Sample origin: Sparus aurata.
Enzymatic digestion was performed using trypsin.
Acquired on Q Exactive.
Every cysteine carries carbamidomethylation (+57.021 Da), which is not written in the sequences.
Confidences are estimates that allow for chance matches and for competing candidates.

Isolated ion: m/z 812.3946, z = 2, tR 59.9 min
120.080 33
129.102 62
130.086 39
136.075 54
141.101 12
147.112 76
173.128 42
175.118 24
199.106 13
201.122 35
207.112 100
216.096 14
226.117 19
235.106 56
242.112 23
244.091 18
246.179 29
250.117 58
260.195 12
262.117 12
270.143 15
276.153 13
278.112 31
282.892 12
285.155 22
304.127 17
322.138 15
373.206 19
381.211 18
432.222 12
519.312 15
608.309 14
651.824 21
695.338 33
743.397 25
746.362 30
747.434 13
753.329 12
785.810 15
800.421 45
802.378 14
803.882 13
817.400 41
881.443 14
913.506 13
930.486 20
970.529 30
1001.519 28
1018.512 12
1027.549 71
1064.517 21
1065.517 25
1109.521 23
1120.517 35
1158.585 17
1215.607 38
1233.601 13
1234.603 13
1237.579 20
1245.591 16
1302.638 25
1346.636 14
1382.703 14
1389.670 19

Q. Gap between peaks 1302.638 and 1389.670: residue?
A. The step is 87.032; serine (S) has residue mass 87.032 and matches it.

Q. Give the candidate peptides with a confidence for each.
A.
1. SFSSGMGGLGSHSSVVK - confident, 99%

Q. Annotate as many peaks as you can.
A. 147.112: y1, 246.179: y2, 519.312: y5, 743.397: y7, 800.421: y8, 913.506: y9, 970.529: y10, 1027.549: y11, 1158.585: y12, 1215.607: y13, 608.309: y13(2+), 1302.638: y14, 651.824: y14(2+), 1389.670: y15, 695.338: y15(2+), 235.106: b2, 322.138: b3, 129.102: y1-H2O, 130.086: y1-NH3, 304.127: b3-H2O, 207.112: a2, 803.882: parent-NH3(2+), 285.155: int. GGLG, 373.206: int. SSVV, 120.080: imm. F

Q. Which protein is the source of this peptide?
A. DnaJ heat shock protein family (Hsp40) member B1b (dnajb1b, A0A671WZC5), residues 149 to 165.

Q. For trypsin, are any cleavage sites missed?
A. Zero.